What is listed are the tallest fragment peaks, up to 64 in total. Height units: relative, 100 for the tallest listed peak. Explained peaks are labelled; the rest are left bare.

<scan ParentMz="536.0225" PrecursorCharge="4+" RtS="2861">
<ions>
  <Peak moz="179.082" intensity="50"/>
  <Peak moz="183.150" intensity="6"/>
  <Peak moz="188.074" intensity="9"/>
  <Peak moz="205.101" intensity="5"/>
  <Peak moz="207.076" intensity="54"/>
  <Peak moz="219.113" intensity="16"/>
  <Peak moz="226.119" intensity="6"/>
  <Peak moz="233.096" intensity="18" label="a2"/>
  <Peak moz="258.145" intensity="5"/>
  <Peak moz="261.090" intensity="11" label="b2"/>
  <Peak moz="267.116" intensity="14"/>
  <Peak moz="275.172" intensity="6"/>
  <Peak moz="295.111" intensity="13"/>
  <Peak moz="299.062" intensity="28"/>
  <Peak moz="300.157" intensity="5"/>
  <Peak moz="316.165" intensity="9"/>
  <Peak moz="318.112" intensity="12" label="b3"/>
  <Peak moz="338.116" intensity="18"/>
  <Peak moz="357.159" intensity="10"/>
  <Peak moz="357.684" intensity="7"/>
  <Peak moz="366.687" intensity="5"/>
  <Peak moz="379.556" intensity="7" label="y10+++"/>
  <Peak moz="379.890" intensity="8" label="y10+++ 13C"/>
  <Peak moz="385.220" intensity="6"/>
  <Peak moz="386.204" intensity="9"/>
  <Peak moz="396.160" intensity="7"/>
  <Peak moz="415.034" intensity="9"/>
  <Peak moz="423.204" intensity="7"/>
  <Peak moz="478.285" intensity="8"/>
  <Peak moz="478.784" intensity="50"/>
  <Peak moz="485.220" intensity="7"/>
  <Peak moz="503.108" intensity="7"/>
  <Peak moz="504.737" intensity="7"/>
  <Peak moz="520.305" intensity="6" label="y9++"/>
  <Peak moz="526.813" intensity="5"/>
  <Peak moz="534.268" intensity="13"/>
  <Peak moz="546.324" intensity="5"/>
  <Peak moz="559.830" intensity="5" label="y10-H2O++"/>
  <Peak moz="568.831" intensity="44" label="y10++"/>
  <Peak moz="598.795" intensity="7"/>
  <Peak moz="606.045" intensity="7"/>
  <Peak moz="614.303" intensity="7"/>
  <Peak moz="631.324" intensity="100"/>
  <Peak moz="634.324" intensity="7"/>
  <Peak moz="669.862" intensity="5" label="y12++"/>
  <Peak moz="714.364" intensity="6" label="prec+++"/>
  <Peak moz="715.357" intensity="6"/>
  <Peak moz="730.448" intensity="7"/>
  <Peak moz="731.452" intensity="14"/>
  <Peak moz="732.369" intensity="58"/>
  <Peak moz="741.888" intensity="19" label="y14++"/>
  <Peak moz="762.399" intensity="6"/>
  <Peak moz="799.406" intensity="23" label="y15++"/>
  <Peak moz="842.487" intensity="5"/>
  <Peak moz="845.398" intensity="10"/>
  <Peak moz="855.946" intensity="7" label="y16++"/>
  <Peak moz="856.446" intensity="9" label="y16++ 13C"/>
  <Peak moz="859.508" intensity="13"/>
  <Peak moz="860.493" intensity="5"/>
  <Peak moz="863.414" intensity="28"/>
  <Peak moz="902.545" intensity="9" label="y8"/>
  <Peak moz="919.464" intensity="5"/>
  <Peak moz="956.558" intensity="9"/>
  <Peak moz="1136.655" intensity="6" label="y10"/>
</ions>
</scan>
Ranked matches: {"MEGLLN(+0.98)GSSDPHQSRLASIK": "90%"}
PTMs: deamidation on N6; Molecular formula: C89H149N27O32S; Calculated mass: 2140.0583 Da; Share of listed intensity explained: 22%; Stretches of unproven order: M1-E2, G7-S8, S9-D10, Q13-K20

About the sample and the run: The material is from Homo sapiens. Sample details: strain: U2OS; treatment: hydroxyurea; time: 24 h; extract: His10-SUMO-2 conjugate purification (denaturing). Digested with trypsin. The experiment used HCD for fragmentation.